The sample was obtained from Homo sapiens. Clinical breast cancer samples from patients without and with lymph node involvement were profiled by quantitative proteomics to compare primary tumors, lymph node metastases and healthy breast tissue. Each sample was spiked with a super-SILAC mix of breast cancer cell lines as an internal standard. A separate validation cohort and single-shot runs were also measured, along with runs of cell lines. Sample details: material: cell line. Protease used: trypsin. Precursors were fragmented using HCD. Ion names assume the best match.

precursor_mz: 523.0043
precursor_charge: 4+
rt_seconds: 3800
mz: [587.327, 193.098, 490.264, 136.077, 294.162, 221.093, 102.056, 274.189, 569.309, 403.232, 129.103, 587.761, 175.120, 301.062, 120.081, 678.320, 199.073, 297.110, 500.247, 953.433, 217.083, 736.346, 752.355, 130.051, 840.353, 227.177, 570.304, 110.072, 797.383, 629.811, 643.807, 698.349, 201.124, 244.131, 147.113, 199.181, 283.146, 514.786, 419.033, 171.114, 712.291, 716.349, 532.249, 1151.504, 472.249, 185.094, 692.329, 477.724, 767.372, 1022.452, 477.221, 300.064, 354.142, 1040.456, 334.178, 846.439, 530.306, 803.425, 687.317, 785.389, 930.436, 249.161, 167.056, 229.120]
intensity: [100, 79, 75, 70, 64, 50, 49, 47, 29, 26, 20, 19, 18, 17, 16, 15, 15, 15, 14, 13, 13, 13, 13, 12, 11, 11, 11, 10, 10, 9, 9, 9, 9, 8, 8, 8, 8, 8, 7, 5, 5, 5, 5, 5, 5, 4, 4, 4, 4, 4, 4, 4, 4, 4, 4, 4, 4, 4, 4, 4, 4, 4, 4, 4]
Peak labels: 175.12 (y1 +R); 274.19 (y2 +V); 403.23 (y3 +E); 490.26 (y4 +S); 294.16 (y5++ +P); 221.09 (b2 +GY); 334.18 (b3 +L); 692.33 (b6 +N[+0.9840]KD); 930.44 (b8 +TH); 643.81 (b11++ +DQL); 687.32 (b12++ +S); 472.25 (y4-H2O); 569.31 (y5-H2O); 698.35 (y6-H2O); 785.39 (y7-H2O); 678.32 (b12-H2O++); 193.10 (a2); 185.09 (int PS); 199.07 (int DT-H2O); 201.12 (int LS); 217.08 (int DT); 229.12 (int LN[+0.9840]); 244.13 (int N[+0.9840]K); 354.14 (int DTH); 102.06 (imm E); 110.07 (imm H); 136.08 (imm Y)
Hits:
#1 GYLN[+0.9840]KDTHDQLSEPSEVR (95%)
Molecular formula: C88H137N25O34 | Share of listed intensity explained: 61% | Backbone bonds with an ion: 11 of 17 | Protein match: Plectin (PLEC, Q15149) | Position in protein: 3964-3981 | Species: Homo sapiens | Order not fixed by the main ion series: G1-Y2, N4-D6, T7-H8, D9-L11